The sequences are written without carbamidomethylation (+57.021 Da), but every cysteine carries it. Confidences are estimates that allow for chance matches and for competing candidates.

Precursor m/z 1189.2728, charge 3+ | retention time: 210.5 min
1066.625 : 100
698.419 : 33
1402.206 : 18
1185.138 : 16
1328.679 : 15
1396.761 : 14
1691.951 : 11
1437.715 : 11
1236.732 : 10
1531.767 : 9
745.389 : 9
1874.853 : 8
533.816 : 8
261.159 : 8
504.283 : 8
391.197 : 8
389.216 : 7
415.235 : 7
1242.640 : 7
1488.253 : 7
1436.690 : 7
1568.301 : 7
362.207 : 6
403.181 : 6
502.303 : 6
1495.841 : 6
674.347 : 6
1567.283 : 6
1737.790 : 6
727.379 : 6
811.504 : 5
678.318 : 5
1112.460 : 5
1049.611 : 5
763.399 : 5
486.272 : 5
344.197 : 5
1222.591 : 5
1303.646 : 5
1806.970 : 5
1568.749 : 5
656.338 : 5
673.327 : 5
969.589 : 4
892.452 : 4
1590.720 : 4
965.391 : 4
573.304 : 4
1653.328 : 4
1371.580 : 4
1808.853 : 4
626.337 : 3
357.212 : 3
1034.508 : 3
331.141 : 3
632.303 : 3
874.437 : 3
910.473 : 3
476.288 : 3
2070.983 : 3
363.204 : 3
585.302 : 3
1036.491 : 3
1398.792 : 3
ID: IFTAASTAFGDDPNTHIDPVVCGLPGTLPVLNQK
Probability correct: 0.99
Modified residues: only the fixed ones
Molecular formula: C159H249N41O50S
Calculated mass: 3564.7923 Da
Mass error: +1.2 ppm
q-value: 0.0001
Identified fragments:
1066.625 : 100 [y10+]
698.419 : 33 [y6+]
1402.206 : 18 [y26++]
1185.138 : 16 [y22++]
1328.679 : 15 [y25++]
1396.761 : 14 [y13+]
1691.951 : 11 [y16+]
1437.715 : 11 [y27++]
1236.732 : 10 [y12+]
1531.767 : 9 [y29++]
745.389 : 9 [b8-H2O+]
1874.853 : 8 [b18+]
533.816 : 8 [y10++]
261.159 : 8 [b2+]
504.283 : 8 [b5+]
391.197 : 8 [FTAA internal]
389.216 : 7 [y3+]
415.235 : 7 [b4-H2O+]
1242.640 : 7 [y23++]
1488.253 : 7 [y28++]
1436.690 : 7 [?]
1568.301 : 7 [?]
362.207 : 6 [b3+]
403.181 : 6 [?]
502.303 : 6 [y4+]
1495.841 : 6 [y14+]
674.347 : 6 [b7-H2O+]
1567.283 : 6 [y30++]
1737.790 : 6 [?]
727.379 : 6 [?]
811.504 : 5 [y7+]
678.318 : 5 [PNTHID internal]
1112.460 : 5 [?]
1049.611 : 5 [y10-NH3+]
763.399 : 5 [b8+]
486.272 : 5 [b5-H2O+]
344.197 : 5 [b3-H2O+]
1222.591 : 5 [?]
1303.646 : 5 [?]
1806.970 : 5 [y17+]
1568.749 : 5 [?]
656.338 : 5 [?]
673.327 : 5 [?]
969.589 : 4 [?]
892.452 : 4 [b9-H2O+]
1590.720 : 4 [?]
965.391 : 4 [?]
573.304 : 4 [b6-H2O+]
1653.328 : 4 [y32++]
1371.580 : 4 [?]
1808.853 : 4 [?]
626.337 : 3 [PVVCGL internal]
357.212 : 3 [?]
1034.508 : 3 [?]
331.141 : 3 [CGL internal]
632.303 : 3 [?]
874.437 : 3 [?]
910.473 : 3 [b9+]
476.288 : 3 [y9-H2O++]
2070.983 : 3 [b20+]
363.204 : 3 [?]
585.302 : 3 [?]
1036.491 : 3 [?]
1398.792 : 3 [?]

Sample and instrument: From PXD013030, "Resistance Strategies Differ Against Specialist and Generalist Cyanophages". Conditions of this sample: organism: Synechococcus; treatment: cyanophage infection. Enzymatic digestion was performed using trypsin. For these measurements the instrument was Q Exactive and fragmentation was done by HCD.